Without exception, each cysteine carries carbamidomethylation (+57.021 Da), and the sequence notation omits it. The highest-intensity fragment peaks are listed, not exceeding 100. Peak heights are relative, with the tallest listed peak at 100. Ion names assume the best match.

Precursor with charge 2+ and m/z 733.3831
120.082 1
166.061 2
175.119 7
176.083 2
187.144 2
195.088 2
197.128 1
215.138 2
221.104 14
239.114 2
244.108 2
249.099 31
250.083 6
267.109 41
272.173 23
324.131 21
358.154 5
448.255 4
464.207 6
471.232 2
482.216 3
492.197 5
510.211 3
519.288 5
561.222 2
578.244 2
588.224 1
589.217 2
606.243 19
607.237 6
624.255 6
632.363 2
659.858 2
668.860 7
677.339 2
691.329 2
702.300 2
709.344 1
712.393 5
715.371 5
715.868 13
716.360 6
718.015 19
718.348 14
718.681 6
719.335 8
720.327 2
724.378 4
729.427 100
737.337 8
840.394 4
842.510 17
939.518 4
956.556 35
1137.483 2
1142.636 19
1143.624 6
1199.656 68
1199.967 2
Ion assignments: [(175.119, "y1"), (448.255, "y4"), (519.288, "y5"), (729.427, "y7"), (842.510, "y8"), (956.556, "y9"), (1142.636, "y10"), (1199.656, "y11"), (668.860, "y12++"), (267.109, "b2"), (324.131, "b3"), (510.211, "b4"), (624.255, "b5"), (737.337, "b6"), (712.393, "y7-NH3"), (659.858, "y12-H2O++"), (249.099, "b2-H2O"), (492.197, "b4-H2O"), (606.243, "b5-H2O"), (719.335, "b6-H2O"), (239.114, "a2"), (482.216, "a4"), (709.344, "a6"), (724.378, "precursor-H2O++"), (195.088, "internal HG"), (244.108, "internal GW"), (358.154, "internal GWN")]
Hits:
* EHGWNIPLATTAR 0.99
Modifications: none
Molecular formula: C65H100N20O19
Theoretical neutral mass: 1464.7474 Da
Explained intensity: 72%
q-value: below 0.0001
From protein: 6-phosphogluconate dehydrogenase, decarboxylating (gnd, Q579X5)
Location: 349-361
Species: Brucella abortus
Measured neutral mass: 1464.752 Da

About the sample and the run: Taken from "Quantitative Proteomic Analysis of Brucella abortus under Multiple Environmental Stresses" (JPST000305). Source species: Brucella abortus. Sample details: strain: 104-M; material: cells. Enzyme: trypsin. The mass spectrometer used for acquisition was Q Exactive.